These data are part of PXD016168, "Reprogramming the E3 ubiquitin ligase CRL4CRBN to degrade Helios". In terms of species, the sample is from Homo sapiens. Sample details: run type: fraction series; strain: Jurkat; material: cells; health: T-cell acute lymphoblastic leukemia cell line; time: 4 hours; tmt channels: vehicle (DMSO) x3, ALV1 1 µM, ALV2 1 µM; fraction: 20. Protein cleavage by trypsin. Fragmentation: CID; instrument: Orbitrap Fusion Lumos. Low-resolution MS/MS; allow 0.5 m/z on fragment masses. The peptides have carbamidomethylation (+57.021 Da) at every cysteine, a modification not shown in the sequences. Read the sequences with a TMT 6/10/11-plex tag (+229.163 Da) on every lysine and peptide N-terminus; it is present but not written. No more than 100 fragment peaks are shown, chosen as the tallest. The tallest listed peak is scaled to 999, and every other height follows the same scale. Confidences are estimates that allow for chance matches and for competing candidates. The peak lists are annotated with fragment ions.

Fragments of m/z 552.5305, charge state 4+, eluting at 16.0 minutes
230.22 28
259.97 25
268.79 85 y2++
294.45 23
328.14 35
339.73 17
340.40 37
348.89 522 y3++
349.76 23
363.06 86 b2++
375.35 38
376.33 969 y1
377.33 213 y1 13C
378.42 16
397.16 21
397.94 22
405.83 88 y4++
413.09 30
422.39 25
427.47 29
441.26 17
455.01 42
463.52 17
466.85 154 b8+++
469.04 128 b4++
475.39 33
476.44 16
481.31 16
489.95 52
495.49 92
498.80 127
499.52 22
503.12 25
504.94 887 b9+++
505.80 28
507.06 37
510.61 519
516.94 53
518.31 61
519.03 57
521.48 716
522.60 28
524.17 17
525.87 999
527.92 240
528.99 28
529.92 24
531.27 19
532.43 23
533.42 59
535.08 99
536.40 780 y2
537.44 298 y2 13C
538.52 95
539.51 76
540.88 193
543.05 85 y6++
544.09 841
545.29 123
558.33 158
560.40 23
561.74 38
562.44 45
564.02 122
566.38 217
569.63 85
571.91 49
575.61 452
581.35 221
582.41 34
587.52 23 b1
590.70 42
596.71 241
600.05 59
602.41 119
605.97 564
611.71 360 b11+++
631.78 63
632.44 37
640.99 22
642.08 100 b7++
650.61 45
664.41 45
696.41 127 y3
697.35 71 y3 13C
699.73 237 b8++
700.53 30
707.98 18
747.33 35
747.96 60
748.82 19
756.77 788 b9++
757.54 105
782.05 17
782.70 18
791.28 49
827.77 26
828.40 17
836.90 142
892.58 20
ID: KHPDVSCDNCCK
Reliability: firm
Molecular formula: C82[13C]12H154N23[15N]3O28S3 | Calculated monoisotopic mass: 2206.0902 Da | Cleavages seen: 9 of 11 | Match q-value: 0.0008 | Protein: RecQ-like DNA helicase BLM (BLM, P54132) | Residues: 1057-1068 | Protein's organism: Homo sapiens | Order not fixed by the main ion series: P3-D4, V5-S6